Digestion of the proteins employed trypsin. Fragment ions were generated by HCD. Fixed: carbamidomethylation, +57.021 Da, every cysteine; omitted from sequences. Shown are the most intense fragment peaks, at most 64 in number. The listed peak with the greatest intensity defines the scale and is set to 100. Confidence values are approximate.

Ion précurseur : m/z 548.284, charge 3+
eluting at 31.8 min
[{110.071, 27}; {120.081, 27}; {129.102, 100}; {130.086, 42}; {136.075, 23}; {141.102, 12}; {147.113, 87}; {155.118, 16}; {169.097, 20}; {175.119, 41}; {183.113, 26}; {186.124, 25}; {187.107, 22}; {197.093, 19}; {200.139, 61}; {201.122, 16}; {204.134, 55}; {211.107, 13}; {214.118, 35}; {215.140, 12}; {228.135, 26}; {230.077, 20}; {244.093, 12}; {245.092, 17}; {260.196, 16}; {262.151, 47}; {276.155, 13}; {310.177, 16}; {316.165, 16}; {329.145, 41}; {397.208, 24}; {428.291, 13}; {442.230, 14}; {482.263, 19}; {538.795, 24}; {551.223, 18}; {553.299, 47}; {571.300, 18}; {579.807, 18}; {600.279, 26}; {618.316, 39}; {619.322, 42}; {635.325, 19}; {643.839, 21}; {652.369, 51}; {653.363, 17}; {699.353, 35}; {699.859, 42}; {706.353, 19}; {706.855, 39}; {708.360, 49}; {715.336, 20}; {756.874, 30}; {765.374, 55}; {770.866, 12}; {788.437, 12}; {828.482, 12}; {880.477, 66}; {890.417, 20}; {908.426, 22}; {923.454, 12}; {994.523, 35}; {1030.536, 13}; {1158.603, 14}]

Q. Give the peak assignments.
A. y1-H2O at 129.102; y1-NH3 at 130.086; y1 at 147.113; a2 at 200.139; b2-NH3 at 211.107; b2 at 228.135; y2 at 276.155; y9-NH3++ at 571.300; y9++ at 579.807; y10-NH3++ at 635.325; y10++ at 643.839; y11-H2O++ at 699.353; y11-NH3++ at 699.859; y11++ at 708.360; y12-NH3++ at 756.874; y12++ at 765.374; y6 at 788.437; y8 at 1030.536; y9 at 1158.603

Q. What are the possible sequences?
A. LNEQQELQRDIEK, probability 99%